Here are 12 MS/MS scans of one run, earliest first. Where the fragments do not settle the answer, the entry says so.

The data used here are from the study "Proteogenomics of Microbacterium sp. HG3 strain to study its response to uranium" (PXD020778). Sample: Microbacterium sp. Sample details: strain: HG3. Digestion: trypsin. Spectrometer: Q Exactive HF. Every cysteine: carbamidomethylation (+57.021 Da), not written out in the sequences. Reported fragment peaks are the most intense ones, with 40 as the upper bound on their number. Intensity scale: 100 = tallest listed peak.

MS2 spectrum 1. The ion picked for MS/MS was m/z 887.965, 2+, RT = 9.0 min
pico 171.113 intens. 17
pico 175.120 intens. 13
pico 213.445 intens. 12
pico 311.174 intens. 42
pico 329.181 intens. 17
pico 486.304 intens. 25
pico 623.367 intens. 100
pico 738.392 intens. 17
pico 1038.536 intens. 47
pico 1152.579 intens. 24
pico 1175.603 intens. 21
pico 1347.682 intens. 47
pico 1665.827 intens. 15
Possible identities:
#1 AVSAVATHSNVDHPLTR [0.99]
Modifications: none; Share of listed intensity explained: 93%; Protein match: F0F1 ATP synthase subunit gamma (NMQ05_10725, A0ACD4B256); Residues the ladder does not order: A1-V2, S3-A4, A6-T7, S9-V11, P14-T16
Annotation: 175.120: y1+, 486.304: y4+, 623.367: y5+, 738.392: y6+, 1038.536: y9+, 1175.603: y10+, 1347.682: y12+, 171.113: b2+, 329.181: b4+, 1152.579: b12+, 311.174: b4-H2O+

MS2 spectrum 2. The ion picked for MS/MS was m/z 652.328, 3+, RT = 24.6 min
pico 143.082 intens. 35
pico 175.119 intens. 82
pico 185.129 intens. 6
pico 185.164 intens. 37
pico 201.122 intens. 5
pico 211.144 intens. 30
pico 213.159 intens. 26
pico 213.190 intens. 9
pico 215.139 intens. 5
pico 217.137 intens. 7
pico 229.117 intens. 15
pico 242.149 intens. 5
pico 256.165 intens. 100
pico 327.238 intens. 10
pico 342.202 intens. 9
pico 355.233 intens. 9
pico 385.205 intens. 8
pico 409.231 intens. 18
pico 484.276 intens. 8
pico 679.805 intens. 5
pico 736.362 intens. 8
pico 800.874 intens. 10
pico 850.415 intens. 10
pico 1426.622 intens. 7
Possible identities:
#1 AALVEIQSDEYGGGRPHR [0.90]
Modifications: none; Share of listed intensity explained: 86%; Residues the ladder does not order: Q7-R15, P16-H17
Annotation: 175.119: y1+, 409.231: y3+, 679.805: y12++, 736.362: y13++, 800.874: y14++, 850.415: y15++, 143.082: b2+, 256.165: b3+, 355.233: b4+, 484.276: b5+, 327.238: a4+, 185.129: int(AL), 185.164: int(LV-CO), 201.122: int(VE-CO), 213.159: int(LV), 229.117: int(VE), 242.149: int(IQ), 342.202: int(LVE)

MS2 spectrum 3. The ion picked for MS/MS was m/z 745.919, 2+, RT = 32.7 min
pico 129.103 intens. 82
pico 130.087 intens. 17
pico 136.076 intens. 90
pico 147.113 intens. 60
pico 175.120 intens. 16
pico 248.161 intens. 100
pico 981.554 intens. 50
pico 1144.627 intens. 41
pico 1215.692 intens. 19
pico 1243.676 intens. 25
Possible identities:
#1 NRVIVEGVNYVTK [0.90]
Modifications: none; Share of listed intensity explained: 97%; Residues the ladder does not order: N1-N9
Annotation: 147.113: y1+, 248.161: y2+, 981.554: b9+, 1144.627: b10+, 1243.676: b11+, 129.103: y1-H2O+, 130.087: y1-NH3+, 1215.692: a11+, 136.076: immonium Y

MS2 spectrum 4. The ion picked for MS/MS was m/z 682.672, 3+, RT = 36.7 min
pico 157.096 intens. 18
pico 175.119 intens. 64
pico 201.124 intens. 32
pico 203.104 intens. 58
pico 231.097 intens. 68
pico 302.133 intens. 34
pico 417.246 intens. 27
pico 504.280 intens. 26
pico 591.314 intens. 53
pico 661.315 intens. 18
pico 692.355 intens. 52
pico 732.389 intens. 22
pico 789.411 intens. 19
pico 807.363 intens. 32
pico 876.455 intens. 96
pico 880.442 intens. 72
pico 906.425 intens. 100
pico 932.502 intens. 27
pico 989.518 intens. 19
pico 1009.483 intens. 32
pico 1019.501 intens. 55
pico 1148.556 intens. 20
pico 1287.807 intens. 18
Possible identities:
#1 EPSERPEVIESTTSSLER [0.90]
Modifications: none; Share of listed intensity explained: 59%; Residues the ladder does not order: E1-I9, S11-T12, L16-E17
Annotation: 175.119: y1+, 417.246: y3+, 504.280: y4+, 591.314: y5+, 692.355: y6+, 880.442: y8+, 1009.483: y9+, 807.363: b7-H2O+, 906.425: b8-H2O+, 1148.556: b10-H2O+, 201.124: int(SL), 203.104: int(TT)

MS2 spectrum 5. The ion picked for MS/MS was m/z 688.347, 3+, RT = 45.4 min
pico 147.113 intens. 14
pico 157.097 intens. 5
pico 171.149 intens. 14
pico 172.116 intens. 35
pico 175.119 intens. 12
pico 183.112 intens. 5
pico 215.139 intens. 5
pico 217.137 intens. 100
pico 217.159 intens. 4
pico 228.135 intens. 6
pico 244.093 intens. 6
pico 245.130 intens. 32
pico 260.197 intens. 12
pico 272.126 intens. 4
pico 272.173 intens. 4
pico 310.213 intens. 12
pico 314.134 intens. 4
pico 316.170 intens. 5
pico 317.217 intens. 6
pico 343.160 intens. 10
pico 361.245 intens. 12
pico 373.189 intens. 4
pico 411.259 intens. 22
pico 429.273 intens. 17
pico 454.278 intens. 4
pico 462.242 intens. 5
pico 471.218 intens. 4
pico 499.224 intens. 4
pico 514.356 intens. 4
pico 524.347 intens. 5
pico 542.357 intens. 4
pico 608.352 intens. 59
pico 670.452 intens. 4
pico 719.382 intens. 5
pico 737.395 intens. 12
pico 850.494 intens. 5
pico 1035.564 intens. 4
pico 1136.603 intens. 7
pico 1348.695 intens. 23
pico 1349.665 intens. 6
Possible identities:
#1 MLAGVDQPDTGQLEPGHGLK [0.99]
Modifications: none; Share of listed intensity explained: 65%; Residues the ladder does not order: M1-L2, V5-Q7, P8-D9, G11-Q12, P15-G16
Annotation: 147.113: y1+, 260.197: y2+, 317.217: y3+, 454.278: y4+, 608.352: y6+, 737.395: y7+, 850.494: y8+, 1035.564: y10+, 1136.603: y11+, 1348.695: y13+, 245.130: b2+, 316.170: b3+, 373.189: b4+, 719.382: y7-H2O+, 217.137: a2+, 157.097: int(GV), 228.135: int(AGV), 244.093: int(DQ), 272.126: int(GVD), 314.134: int(PDT), 343.160: int(VDQ)

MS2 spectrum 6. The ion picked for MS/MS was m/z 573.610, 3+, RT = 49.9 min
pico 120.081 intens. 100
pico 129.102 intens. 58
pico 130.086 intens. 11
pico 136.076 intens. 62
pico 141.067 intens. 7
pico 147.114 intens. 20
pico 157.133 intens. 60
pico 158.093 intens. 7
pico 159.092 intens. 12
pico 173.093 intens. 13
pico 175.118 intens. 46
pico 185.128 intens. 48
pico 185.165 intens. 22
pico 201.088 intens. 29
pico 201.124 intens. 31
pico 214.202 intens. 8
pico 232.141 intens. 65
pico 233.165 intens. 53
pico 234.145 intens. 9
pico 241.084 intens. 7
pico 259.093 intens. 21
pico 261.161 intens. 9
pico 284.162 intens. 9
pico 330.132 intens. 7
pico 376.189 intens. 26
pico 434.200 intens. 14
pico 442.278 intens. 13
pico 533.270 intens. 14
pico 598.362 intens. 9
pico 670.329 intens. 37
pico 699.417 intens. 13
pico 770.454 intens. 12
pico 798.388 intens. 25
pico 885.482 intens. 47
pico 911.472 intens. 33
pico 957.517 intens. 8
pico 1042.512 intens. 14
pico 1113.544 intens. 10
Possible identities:
#1 IAEEYAMLQHVSDGR [0.99]
Modifications: none; Share of listed intensity explained: 52%; Residues the ladder does not order: I1-A2, E3-Y5, S12-D13
Annotation: 175.118: y1+, 232.141: y2+, 434.200: y4+, 533.270: y5+, 670.329: y6+, 798.388: y7+, 911.472: y8+, 1042.512: y9+, 1113.544: y10+, 185.128: b2+, 158.093: y1-NH3+, 157.133: a2+, 173.093: int(AE-CO), 201.088: int(AE), 241.084: int(EE-H2O), 259.093: int(EE), 330.132: int(AEE), 136.076: immonium Y
Apparently also in the isolation window: FLDATGVPVAR (2+, m/z 573.32): 261.161: b2+, 376.189: b3+, 442.278: y4+, 699.417: y7+, 770.454: y8+, 885.482: y9+

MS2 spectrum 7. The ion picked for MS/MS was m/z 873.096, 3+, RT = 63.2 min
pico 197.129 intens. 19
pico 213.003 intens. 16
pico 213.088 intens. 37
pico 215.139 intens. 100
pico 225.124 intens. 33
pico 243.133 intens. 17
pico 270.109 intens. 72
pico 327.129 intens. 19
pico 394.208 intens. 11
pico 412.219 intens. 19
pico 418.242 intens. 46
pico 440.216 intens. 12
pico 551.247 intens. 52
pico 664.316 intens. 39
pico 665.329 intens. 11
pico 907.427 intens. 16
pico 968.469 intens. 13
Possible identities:
#1 ELGPDGLIAVCLSGRGDKDMDTAAR [0.60]
#2 something unlisted [0.40]
Annotation: 418.242: y4+, 907.427: y8+, 968.469: y18++, 243.133: b2+, 225.124: b2-H2O+, 551.247: b6-H2O+, 215.139: a2+, 213.088: int(PD), 270.109: int(GPD), 327.129: int(GPDG)

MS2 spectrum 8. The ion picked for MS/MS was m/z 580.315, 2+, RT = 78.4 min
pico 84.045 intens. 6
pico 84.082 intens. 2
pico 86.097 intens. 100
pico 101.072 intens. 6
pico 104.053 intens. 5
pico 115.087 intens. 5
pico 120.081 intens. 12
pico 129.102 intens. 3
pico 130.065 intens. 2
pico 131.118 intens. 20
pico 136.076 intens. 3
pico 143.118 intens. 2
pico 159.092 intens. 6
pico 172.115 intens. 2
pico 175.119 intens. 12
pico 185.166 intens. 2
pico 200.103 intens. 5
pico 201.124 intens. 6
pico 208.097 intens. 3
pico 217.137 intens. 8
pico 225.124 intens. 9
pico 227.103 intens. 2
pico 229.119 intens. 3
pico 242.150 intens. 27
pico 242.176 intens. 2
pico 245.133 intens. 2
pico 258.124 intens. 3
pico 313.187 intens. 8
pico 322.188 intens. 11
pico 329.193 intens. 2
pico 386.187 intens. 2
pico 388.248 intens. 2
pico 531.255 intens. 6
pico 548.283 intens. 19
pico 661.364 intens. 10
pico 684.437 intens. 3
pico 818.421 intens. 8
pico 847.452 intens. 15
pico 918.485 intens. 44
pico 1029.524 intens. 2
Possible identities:
#1 IQAWLPEFR [0.99]
Modifications: none; Share of listed intensity explained: 78%; Residues the ladder does not order: I1-Q2, P6-E7
Annotation: 175.119: y1+, 322.188: y2+, 548.283: y4+, 661.364: y5+, 847.452: y6+, 918.485: y7+, 242.150: b2+, 313.187: b3+, 531.255: y4-NH3+, 1029.524: y8-NH3+, 225.124: b2-NH3+, 200.103: int(QA), 227.103: int(PE), 258.124: int(AW), 84.045: immonium E-H2O, 86.097: immonium L/I, 101.072: immonium Q, 120.081: immonium F, 159.092: immonium W

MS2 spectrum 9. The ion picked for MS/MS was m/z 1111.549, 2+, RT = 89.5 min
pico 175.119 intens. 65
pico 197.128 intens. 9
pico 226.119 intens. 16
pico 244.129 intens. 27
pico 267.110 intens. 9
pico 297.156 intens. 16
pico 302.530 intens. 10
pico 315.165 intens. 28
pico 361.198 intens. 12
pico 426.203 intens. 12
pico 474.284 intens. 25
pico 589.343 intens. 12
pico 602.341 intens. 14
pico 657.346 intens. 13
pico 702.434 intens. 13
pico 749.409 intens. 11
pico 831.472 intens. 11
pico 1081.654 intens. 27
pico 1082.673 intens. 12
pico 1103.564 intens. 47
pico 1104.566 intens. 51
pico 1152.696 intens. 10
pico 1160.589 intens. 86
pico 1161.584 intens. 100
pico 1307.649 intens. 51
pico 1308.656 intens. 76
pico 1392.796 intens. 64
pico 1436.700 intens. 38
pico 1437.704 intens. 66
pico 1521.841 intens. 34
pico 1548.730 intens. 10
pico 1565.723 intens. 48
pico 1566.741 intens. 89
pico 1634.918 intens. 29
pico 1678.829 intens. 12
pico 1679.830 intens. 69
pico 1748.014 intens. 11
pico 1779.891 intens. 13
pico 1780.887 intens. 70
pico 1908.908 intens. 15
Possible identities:
#1 DKAQTLEEFGPEQFQLWR [0.99]
Modifications: none; Share of listed intensity explained: 63%; Residues the ladder does not order: D1-K2, P11-Q13
Annotation: 175.119: y1+, 361.198: y2+, 474.284: y3+, 602.341: y4+, 749.409: y5+, 1103.564: y8+, 1160.589: y9+, 1307.649: y10+, 1436.700: y11+, 1565.723: y12+, 1678.829: y13+, 1779.891: y14+, 244.129: b2+, 315.165: b3+, 657.346: b6+, 1548.730: y12-NH3+, 226.119: b2-H2O+, 297.156: b3-H2O+, 426.203: b4-NH3+, 1104.566: y8+ isotope, 1161.584: y9+ isotope, 1308.656: y10+ isotope, 1437.704: y11+ isotope
Apparently also in the isolation window: HGPIALIEPGQPVFVLVPSPR (2+, m/z 1112.13): 589.343: b6+, 702.434: b7+, 831.472: b8+, 1392.796: y13+, 1521.841: y14+, 1634.918: y15+, 1748.014: y16+

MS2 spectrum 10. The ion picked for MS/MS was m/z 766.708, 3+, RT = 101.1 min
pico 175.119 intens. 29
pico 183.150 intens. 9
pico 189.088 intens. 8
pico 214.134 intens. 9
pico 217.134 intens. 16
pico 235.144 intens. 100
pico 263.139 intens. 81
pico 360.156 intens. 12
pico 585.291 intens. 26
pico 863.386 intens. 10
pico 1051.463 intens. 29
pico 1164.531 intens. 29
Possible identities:
#1 VYLPFDANTLLSTYDHCLR [0.90]
Modifications: only the fixed ones; Share of listed intensity explained: 91%; Residues the ladder does not order: V1-Y2, L3-L10, S12-T13, Y14-D15, H16-L18
Annotation: 175.119: y1+, 585.291: y4+, 863.386: y6+, 1051.463: y8+, 1164.531: y9+, 263.139: b2+, 235.144: a2+, 189.088: int(ST), 360.156: int(PFD)

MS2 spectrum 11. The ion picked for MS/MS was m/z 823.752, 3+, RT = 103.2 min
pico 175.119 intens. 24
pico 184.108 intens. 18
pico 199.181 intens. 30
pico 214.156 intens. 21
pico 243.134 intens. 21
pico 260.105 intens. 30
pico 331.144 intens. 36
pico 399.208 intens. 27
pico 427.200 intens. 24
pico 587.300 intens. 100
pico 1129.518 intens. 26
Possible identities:
#1 QMAILEVIQNSIANHGYPPSMR [0.60]
#2 something unlisted [0.40]
Annotation: 175.119: y1+, 587.300: y5+, 1129.518: y10+, 260.105: b2+, 331.144: b3+, 427.200: b4-NH3+, 243.134: int(LE)

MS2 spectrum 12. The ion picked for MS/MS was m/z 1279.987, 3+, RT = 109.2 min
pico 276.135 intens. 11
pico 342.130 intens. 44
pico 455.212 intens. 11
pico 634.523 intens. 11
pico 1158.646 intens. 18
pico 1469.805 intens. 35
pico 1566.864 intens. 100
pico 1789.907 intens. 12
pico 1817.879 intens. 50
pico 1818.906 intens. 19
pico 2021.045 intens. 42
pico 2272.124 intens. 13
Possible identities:
#1 STFQPPRPWTASYAAGVPEDLPPVDGSLVDIVAASAR [0.60]
#2 something unlisted [0.40]
Annotation: 1158.646: y12+, 1469.805: y15+, 1566.864: y16+, 2021.045: y20+, 1817.879: b17+, 2272.124: b21+, 1789.907: a17+, 276.135: int(FQ), 342.130: int(PED), 455.212: int(PEDL)